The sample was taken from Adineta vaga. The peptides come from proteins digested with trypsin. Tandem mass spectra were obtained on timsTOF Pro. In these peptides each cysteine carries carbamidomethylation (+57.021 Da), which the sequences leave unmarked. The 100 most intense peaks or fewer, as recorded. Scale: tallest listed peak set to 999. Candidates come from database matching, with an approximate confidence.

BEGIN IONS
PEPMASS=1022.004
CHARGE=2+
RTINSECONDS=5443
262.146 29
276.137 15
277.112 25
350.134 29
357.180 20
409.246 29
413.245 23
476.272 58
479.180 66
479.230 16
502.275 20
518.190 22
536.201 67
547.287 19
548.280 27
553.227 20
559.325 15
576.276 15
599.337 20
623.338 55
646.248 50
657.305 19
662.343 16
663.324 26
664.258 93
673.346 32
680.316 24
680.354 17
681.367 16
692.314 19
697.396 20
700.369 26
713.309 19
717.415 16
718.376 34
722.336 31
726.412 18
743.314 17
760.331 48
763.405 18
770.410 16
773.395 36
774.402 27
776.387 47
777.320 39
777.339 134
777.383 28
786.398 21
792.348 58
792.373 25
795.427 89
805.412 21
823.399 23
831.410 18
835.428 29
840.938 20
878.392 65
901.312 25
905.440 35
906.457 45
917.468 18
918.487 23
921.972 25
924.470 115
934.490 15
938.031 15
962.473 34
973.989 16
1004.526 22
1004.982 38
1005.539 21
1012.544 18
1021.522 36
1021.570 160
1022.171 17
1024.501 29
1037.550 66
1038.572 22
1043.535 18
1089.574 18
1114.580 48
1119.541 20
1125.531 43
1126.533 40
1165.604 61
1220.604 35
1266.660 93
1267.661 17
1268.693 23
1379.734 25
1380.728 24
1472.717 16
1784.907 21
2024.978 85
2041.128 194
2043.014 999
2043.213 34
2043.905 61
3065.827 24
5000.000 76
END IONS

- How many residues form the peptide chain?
  The peptide is 18 residues long.

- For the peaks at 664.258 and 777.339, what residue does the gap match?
  Gap: 113.081 | Match: leucine or isoleucine (L/I) | Residue mass: 113.084

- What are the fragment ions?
  350.134 (b3), 476.272 (y4), 479.180 (b4), 518.190 (b5-H2O), 536.201 (b5), 623.338 (y5), 646.248 (b6-H2O), 664.258 (b6), 681.367 (y12-H2O++), 777.339 (b7), 795.427 (y7), 878.392 (b8), 906.457 (y8-H2O), 924.470 (y8), 1037.550 (y9), 1119.541 (b10), 1165.604 (y10), 1266.660 (y11), 1267.661 (y11 isotope), 1379.734 (y12), 1380.728 (y12 isotope)

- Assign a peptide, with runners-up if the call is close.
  {"SDFEGQLTQLEATFTLDK": 0.99}